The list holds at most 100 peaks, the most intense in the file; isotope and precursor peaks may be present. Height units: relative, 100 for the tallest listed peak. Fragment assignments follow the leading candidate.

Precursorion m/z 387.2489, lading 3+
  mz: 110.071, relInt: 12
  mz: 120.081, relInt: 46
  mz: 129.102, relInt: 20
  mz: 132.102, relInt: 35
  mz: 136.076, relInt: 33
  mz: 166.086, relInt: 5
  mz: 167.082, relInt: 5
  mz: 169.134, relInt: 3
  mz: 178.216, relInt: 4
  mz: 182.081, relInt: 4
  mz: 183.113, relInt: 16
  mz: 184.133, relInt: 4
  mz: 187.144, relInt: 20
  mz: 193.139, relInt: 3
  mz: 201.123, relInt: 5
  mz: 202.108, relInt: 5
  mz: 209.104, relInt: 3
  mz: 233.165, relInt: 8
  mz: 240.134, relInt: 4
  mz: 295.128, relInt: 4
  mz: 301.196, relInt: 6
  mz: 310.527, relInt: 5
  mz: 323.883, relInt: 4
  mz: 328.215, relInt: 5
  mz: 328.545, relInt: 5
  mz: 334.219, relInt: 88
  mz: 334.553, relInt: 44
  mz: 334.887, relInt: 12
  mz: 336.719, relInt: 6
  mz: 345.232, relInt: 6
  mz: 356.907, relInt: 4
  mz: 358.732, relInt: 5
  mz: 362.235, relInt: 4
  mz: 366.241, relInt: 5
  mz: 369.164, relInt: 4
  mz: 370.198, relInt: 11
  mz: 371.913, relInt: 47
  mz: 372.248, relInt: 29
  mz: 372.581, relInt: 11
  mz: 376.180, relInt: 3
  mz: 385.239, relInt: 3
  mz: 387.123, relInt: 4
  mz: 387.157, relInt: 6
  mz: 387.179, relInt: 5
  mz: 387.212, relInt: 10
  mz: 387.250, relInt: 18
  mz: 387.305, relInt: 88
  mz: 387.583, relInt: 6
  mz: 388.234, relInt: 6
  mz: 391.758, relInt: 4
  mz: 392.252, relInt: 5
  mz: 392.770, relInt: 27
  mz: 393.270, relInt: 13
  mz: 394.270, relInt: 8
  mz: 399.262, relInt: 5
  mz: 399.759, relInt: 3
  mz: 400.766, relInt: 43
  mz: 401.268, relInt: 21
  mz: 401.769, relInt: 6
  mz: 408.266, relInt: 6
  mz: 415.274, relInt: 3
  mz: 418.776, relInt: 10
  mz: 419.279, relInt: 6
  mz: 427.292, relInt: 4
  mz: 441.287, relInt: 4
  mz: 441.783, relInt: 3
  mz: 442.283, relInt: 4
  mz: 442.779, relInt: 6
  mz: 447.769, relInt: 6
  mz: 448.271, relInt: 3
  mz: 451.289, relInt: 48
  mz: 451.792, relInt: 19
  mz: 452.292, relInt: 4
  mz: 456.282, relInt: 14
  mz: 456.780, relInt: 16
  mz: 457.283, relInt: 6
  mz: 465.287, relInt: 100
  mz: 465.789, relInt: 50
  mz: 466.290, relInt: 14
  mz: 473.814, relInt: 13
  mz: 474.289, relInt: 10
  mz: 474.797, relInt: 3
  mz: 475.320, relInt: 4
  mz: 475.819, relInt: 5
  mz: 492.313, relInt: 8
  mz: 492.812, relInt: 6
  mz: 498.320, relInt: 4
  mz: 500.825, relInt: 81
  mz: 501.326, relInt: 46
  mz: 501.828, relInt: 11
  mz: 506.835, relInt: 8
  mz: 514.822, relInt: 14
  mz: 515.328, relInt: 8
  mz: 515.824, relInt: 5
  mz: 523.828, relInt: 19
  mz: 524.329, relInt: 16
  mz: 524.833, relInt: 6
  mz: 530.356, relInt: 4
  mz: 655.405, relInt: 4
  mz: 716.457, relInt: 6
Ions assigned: 132.102 y1 +L, 506.835 y8^2+, 336.719 b5^2+, 400.766 b6^2+ +K, 465.287 b7^2+ +E, 514.822 b8^2+ +V, 441.287 y7-18^2+, 441.783 y7-17^2+, 498.320 b4-18, 655.405 b5-17, 391.758 b6-18^2+, 392.252 b6-17^2+, 456.282 b7-18^2+, 456.780 b7-17^2+, 233.165 a2, 387.250 precursor^3+, 120.081 F immonium, 387.583 precursor^3+ 13C, 401.268 b6^2+ 13C, 401.769 b6^2+ 13C2, 457.283 b7-17^2+ 13C, 465.789 b7^2+ 13C, 466.290 b7^2+ 13C2, 515.328 b8^2+ 13C
First choice: FLRVRKEVL
Posterior probability: 0.99
Modified residues: none | Molecular formula: C54H94N16O12 | Error: +1.0 ppm | Share of listed intensity explained: 31% | Species: Homo sapiens | Measured neutral mass: 1158.725 Da | Stretches of unproven order: L2-R5

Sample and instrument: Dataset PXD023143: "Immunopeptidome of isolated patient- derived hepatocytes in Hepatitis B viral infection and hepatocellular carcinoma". The sample derives from Homo sapiens. Sample details: extract: HLA-I bound peptides (immunoprecipitation). No protease was used to prepare these peptides. Instrument: Orbitrap Fusion Lumos, HCD.